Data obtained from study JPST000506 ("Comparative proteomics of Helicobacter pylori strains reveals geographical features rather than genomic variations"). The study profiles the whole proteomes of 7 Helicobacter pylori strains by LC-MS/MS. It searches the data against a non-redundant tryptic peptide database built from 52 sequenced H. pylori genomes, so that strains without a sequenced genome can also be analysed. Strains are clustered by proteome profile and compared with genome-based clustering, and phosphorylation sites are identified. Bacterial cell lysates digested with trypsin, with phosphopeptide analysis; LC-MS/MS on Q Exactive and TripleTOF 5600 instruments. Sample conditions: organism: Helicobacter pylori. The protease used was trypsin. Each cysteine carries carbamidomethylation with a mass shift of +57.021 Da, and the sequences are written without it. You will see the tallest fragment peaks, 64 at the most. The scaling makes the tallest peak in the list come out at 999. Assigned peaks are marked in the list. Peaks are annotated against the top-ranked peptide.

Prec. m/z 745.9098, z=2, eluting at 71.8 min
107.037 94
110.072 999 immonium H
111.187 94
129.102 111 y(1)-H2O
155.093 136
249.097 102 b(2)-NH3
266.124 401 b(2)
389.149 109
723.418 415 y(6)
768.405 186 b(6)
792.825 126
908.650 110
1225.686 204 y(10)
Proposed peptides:
  HQLFLEPQTIHK: 0.60
  none of these: 0.40
Observed mass: 1489.805 Da